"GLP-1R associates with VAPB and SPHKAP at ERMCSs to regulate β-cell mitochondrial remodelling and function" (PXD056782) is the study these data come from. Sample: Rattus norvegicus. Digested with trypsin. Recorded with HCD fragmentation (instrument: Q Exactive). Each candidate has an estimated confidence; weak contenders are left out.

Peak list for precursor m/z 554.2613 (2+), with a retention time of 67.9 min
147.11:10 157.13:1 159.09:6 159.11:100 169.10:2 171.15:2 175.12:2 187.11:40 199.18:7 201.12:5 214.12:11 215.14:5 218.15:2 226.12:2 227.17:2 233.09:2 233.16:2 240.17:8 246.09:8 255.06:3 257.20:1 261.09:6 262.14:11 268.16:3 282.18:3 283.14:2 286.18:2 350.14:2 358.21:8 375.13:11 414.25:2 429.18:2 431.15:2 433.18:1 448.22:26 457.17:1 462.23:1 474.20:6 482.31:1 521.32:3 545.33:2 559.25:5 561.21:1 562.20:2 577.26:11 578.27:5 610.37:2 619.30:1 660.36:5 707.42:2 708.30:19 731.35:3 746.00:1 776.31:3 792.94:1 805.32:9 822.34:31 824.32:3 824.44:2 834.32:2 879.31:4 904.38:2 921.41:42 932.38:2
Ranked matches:
  SVVNMEWDK | 99%
Mods: none; Molecular formula: C48H74N12O16S; Monoisotopic mass: 1106.5066 Da; Error: +1.3 ppm; Share of listed intensity explained: 78%; Cleavages seen: 7 of 8; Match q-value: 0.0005; Observed mass: 1106.508 Da
Fragment assignments:
ion	m/z
y1	147.11
Imm-W	159.09
a2	159.11
b2-H2O	169.10
b2	187.11
int(VN)	214.12
int(ME-CO)	233.09
int(NM)	246.09
int(ME)	261.09
y2	262.14
b3-H2O	268.16
b3	286.18
int(NME)	375.13
int(EWD)	431.15
y3	448.22
int(VNME)	474.20
y4-H2O	559.25
int(NMEW)	561.21
int(MEWD)	562.20
y4	577.26
y5	708.30
y6-NH3	805.32
y6	822.34
y7-NH3	904.38
y7	921.41